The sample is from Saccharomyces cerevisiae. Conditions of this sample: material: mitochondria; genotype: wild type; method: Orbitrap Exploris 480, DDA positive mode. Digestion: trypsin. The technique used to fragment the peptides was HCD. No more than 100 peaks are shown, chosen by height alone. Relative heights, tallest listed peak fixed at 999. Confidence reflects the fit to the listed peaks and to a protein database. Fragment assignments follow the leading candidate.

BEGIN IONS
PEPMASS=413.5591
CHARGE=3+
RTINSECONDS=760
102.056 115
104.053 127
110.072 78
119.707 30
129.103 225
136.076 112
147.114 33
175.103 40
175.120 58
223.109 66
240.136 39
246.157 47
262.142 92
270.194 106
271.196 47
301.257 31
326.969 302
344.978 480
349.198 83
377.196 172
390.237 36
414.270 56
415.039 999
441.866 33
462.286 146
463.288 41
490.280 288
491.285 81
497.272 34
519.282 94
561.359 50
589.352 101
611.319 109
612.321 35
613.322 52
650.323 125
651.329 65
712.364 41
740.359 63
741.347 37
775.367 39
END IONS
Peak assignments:
102.06: E immonium
104.05: M immonium
129.10: y1-H2O
136.08: Y immonium
147.11: y1
262.14: y2
349.20: a3
377.20: b3
390.24: y3
462.29: a4
463.29: a4 13C
490.28: b4
491.29: b4 13C
519.28: y4
589.35: b5
650.32: y5
651.33: y5 13C
Best match: RGYLVMEKDK
Certainty: confident, 99%
Modified residues: none
Explained intensity: 40%
Bond coverage: 7 of 9
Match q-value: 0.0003
Source protein: Large ribosomal subunit protein uL15m (MRPL10, P36520)
Location: 257-266
Measured neutral mass: 1237.655 Da